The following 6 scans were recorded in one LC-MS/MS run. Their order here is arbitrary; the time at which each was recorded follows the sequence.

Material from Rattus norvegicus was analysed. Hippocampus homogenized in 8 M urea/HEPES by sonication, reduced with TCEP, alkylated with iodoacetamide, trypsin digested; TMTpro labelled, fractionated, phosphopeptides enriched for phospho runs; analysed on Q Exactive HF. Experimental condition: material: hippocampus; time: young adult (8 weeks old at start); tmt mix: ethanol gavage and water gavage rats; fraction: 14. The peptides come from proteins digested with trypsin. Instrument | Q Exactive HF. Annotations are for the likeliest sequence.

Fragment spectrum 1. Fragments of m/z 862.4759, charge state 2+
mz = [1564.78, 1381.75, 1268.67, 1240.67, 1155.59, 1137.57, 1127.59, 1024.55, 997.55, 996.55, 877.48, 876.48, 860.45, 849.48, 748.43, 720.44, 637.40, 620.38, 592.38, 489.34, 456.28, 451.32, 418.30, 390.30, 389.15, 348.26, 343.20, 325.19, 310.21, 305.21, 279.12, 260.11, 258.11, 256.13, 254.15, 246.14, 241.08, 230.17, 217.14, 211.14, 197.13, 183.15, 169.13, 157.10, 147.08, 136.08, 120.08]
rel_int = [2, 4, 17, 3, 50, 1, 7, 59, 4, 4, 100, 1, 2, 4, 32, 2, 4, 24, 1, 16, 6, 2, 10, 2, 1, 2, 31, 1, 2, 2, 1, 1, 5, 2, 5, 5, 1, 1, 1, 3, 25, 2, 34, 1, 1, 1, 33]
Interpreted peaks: 120.08 is immonium F; 147.08 is y2; 157.10 is internal-VG; 169.13 is internal-PV-CO; 183.15 is internal-LP-CO; 197.13 is internal-PV; 211.14 is internal-LP; 246.14 is y3; 254.15 is internal-PVG; 258.11 is internal-QE; 260.11 is internal-MQ; 279.12 is internal-FM; 305.21 is whole tag; 310.21 is internal-LPV; 325.19 is y4-H2O; 343.20 is y4; 389.15 is internal-MQE; 390.30 is a1; 418.30 is b1; 456.28 is y5; 489.34 is b2; 592.38 is a3; 620.38 is b3; 720.44 is a4; 748.43 is b4; 849.48 is a5; 860.45 is b5-NH3; 877.48 is b5; 996.55 is a6; 997.55 is a6 13C; 1024.55 is b6; 1127.59 is a7; 1137.57 is b7-H2O; 1155.59 is b7; 1240.67 is a8; 1268.67 is b8; 1381.75 is b9
Shortlist:
1) (+304.21)-LAMQEFMILPVGA: 99%
Recorded at 107.1 min

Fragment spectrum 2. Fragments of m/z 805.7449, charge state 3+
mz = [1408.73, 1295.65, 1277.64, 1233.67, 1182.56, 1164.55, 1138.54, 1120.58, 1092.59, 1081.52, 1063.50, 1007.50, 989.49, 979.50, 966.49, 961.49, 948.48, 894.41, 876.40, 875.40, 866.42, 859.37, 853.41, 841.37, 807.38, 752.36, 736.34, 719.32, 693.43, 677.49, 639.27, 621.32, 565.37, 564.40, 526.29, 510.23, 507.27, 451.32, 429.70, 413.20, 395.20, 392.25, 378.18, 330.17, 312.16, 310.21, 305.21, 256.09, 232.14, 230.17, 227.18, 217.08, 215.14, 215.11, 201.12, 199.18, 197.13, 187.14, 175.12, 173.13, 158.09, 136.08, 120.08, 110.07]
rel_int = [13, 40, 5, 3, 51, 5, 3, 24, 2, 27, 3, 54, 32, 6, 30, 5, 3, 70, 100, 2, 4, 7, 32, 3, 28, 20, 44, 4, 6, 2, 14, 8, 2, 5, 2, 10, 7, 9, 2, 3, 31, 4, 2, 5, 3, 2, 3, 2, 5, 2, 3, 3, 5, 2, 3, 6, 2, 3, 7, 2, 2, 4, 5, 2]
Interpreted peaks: 136.08 is immonium Y; 158.09 is y1-NH3; 173.13 is internal-SL-CO; 175.12 is y1; 187.14 is internal-IT-CO; 197.13 is internal-IT-H2O; 199.18 is internal-LI-CO; 201.12 is internal-SL; 215.11 is y2-NH3; 215.14 is internal-IT; 217.08 is internal-TD; 227.18 is internal-LI; 232.14 is y2; 305.21 is whole tag; 312.16 is internal-ITD-H2O; 330.17 is internal-ITD; 378.18 is y3-NH3; 392.25 is b1; 395.20 is y3; 507.27 is b2; 510.23 is y4; 621.32 is b3; 639.27 is y5; 719.32 is b4-NH3; 736.34 is b4; 752.36 is y6; 807.38 is b5; 853.41 is y7; 866.42 is a6; 876.40 is b6-H2O; 894.41 is b6; 948.48 is y8-H2O; 966.49 is y8; 979.50 is a7; 989.49 is b7-H2O; 1007.50 is b7; 1063.50 is y9-H2O; 1081.52 is y9; 1092.59 is a8; 1120.58 is b8; 1164.55 is y10-H2O; 1182.56 is y10; 1233.67 is b9; 1277.64 is y11-H2O; 1295.65 is y11; 1408.73 is y12
Shortlist:
1) (+304.21)-SDNDASLIITDLTLEDYGR: 99%
Recorded at 95.6 min

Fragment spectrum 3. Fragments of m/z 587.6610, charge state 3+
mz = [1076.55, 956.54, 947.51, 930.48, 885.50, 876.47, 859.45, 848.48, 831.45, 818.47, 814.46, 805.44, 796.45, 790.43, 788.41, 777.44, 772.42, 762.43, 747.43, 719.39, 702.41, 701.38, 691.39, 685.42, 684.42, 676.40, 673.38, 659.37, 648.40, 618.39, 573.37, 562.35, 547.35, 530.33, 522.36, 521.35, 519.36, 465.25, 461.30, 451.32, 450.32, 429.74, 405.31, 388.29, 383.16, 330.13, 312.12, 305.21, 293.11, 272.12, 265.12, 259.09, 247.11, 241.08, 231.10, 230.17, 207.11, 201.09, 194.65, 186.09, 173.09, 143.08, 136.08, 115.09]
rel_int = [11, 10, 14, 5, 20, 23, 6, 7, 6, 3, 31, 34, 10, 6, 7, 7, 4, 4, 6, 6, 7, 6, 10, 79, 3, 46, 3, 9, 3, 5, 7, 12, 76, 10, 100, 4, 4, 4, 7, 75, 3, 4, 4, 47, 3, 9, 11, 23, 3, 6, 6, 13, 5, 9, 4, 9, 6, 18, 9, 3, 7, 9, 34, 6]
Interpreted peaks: 115.09 is internal-AA-CO; 136.08 is immonium Y; 143.08 is internal-AA; 173.09 is internal-EA-CO; 201.09 is internal-EA; 231.10 is internal-EE-CO; 241.08 is internal-EE-H2O; 259.09 is internal-EE; 272.12 is internal-EAA; 305.21 is whole tag; 312.12 is internal-EEA-H2O; 330.13 is internal-EEA; 429.74 is b5-H2O++; 451.32 is y1; 465.25 is b6-H2O++; 519.36 is a2; 522.36 is y2; 530.33 is b2-NH3; 547.35 is b2; 562.35 is internal-K(+304.21)E; 648.40 is a3; 659.37 is b3-NH3; 673.38 is internal-K(+304.21)EE-H2O; 676.40 is b3; 685.42 is y3; 691.39 is internal-K(+304.21)EE; 762.43 is internal-K(+304.21)EEA; 777.44 is a4; 788.41 is b4-NH3; 796.45 is y4-H2O; 805.44 is b4; 814.46 is y4; 848.48 is a5; 859.45 is b5-NH3; 876.47 is b5; 885.50 is y5; 930.48 is b6-NH3; 947.51 is b6; 956.54 is y6; 1076.55 is b7
Shortlist:
1) NK(+304.21)EEAAEYAK(+304.21): 99%
Recorded at 30.5 min

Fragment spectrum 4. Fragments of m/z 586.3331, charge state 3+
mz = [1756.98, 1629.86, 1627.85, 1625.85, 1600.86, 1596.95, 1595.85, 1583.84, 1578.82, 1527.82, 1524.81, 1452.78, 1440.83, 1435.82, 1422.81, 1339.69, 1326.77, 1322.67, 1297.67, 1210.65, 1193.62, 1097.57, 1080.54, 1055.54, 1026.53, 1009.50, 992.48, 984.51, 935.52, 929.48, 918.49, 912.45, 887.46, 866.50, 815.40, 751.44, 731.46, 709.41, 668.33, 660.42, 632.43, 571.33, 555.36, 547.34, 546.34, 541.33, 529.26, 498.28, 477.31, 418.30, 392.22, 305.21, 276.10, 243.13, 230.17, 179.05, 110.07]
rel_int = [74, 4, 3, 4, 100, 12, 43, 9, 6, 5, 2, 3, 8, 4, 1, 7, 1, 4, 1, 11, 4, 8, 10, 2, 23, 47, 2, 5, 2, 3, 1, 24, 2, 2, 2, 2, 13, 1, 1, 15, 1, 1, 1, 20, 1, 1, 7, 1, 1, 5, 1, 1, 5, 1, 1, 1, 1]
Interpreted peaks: 179.05 is y1; 243.13 is internal-EI; 276.10 is y2; 305.21 is whole tag; 418.30 is b1; 498.28 is internal-PPFR; 529.26 is y4; 547.34 is b2; 632.43 is a3; 660.42 is b3; 668.33 is y5-NH3; 731.46 is b4; 751.44 is internal-PPFRPR; 815.40 is y6-NH3; 912.45 is y7-NH3; 929.48 is y7; 1009.50 is y8-NH3; 1026.53 is y8; 1080.54 is y9-NH3; 1097.57 is y9; 1193.62 is y10-NH3; 1210.65 is y10; 1322.67 is y11-NH3; 1339.69 is y11; 1756.98 is parent
Shortlist:
1) (+304.21)-LEIAPPFRPRPC(+57.02): 99%
Recorded at 64.2 min

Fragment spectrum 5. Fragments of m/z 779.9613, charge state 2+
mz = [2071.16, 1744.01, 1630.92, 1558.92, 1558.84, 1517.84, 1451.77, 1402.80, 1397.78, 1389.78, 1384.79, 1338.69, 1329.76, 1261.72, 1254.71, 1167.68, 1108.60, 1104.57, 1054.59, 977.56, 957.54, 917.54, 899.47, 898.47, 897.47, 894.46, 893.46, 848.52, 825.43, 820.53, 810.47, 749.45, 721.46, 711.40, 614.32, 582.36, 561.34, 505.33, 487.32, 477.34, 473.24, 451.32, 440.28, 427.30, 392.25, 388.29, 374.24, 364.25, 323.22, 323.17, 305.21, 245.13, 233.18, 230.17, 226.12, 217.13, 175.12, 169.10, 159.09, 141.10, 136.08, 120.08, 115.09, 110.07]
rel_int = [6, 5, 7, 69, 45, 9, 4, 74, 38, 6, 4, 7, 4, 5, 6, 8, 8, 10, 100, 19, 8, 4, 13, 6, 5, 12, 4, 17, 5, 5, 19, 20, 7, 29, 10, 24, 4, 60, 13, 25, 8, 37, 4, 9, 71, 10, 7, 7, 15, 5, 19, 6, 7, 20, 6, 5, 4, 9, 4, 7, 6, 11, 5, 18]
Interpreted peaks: 120.08 is immonium F; 217.13 is internal-PF-CO; 245.13 is internal-PF; 305.21 is whole tag; 364.25 is a1; 392.25 is b1; 451.32 is y1; 473.24 is internal-PFVE; 477.34 is a2; 487.32 is b2-H2O; 505.33 is b2; 582.36 is y2; 711.40 is y3; 721.46 is a4; 749.45 is b4; 810.47 is y4; 820.53 is a5; 848.52 is b5; 957.54 is y5; 977.56 is b6; 1054.59 is y6; 1108.60 is b7; 1167.68 is y7; 1558.92 is parent
Shortlist:
1) (+304.21)-SIPFVEMK(+304.21): 99%
Recorded at 78.5 min

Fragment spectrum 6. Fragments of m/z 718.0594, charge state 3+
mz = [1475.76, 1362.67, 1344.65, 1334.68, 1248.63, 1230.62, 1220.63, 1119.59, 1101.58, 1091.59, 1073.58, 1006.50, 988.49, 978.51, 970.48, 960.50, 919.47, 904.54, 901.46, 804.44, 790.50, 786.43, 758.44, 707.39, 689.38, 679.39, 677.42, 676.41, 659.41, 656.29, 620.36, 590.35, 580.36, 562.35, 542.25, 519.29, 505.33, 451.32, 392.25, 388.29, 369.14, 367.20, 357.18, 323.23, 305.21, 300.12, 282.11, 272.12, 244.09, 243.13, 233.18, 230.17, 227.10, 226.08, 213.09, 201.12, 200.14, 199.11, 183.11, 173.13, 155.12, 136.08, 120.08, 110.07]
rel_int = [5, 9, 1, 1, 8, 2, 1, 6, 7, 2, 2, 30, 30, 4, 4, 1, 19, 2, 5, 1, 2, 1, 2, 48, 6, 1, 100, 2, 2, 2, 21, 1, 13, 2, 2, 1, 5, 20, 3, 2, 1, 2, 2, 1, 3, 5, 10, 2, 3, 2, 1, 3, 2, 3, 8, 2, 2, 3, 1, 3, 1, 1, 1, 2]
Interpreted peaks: 173.13 is internal-SL-CO; 183.11 is internal-SL-H2O; 199.11 is internal-PE-CO; 201.12 is internal-SL; 213.09 is internal-PD; 226.08 is internal-EN-H2O; 227.10 is internal-PE; 243.13 is internal-LE; 244.09 is internal-EN; 282.11 is internal-DSP-H2O; 300.12 is internal-DSP; 305.21 is whole tag; 357.18 is internal-LEN; 392.25 is b1; 451.32 is y1; 505.33 is b2; 542.25 is internal-PDSLE; 562.35 is y2-H2O; 580.36 is y2; 620.36 is b3; 656.29 is internal-PDSLEN; 659.41 is y3-H2O; 677.42 is y3; 679.39 is a4; 689.38 is b4-H2O; 707.39 is b4; 786.43 is b5-H2O; 790.50 is y4; 804.44 is b5; 901.46 is b6-H2O; 904.54 is y5; 919.47 is b6; 978.51 is a7; 988.49 is b7-H2O; 1006.50 is b7; 1091.59 is a8; 1101.58 is b8-H2O; 1119.59 is b8; 1220.63 is a9; 1230.62 is b9-H2O; 1248.63 is b9; 1334.68 is a10; 1344.65 is b10-H2O; 1362.67 is b10; 1475.76 is b11
Shortlist:
1) (+304.21)-SIDSPDSLENIPEK(+304.21): 99%
Recorded at 67.5 min